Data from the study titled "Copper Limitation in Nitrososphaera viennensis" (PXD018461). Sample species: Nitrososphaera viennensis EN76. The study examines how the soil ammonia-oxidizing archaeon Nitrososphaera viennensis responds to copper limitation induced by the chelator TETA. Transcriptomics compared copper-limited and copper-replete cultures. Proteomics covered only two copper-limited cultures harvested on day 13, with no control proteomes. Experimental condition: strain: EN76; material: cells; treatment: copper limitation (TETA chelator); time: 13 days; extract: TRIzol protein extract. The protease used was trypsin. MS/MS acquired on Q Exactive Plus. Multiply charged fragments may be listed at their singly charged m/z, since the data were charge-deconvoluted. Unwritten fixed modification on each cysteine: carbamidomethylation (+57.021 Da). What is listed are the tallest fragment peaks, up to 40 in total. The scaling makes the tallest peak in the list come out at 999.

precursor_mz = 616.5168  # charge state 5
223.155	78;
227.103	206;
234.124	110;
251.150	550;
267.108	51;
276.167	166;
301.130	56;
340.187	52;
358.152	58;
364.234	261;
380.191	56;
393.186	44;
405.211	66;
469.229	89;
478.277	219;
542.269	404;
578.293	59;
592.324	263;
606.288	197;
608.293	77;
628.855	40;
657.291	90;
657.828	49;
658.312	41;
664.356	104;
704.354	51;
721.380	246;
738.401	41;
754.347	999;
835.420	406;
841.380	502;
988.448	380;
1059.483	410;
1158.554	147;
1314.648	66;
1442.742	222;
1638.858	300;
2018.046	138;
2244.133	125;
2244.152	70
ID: IHINWGNPEIEHPVKGVVAFSPDHETR
P(correct): 99%
PTMs: none
Elemental formula: C139H208N40O40
Calculated mass: 3077.5472 Da
Backbone bonds with an ion: 19 of 26
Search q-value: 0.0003
From protein: Putative digeranylgeranylglycerophospholipid reductase (NVIE_012510, A0A060HFV5)
Location: 72-98
Observed mass: 3077.548 Da
Labelled peaks:
223.155	78 (a2);
227.103	206 (PE internal);
234.124	110 (?);
251.150	550 (b2);
267.108	51 (EH internal);
276.167	166 (y2);
301.130	56 (NW internal);
340.187	52 (PEI internal);
358.152	58 (NWG internal);
364.234	261 (b3);
380.191	56 (IEH internal);
393.186	44 (?);
405.211	66 (y3);
469.229	89 (PEIE internal);
478.277	219 (b4);
542.269	404 (y4);
578.293	59 (?);
592.324	263 (?);
606.288	197 (PEIEH internal);
608.293	77 (?);
628.855	40 (?);
657.291	90 (y5);
657.828	49 (y12^2+);
658.312	41 (?);
664.356	104 (b5);
704.354	51 (b6-NH3);
721.380	246 (b6);
738.401	41 (?);
754.347	999 (y6);
835.420	406 (b7);
841.380	502 (y7);
988.448	380 (y8);
1059.483	410 (y9);
1158.554	147 (y10);
1314.648	66 (y12);
1442.742	222 (y13);
1638.858	300 (y15);
2018.046	138 (y18);
2244.133	125 (y20);
2244.152	70 (?)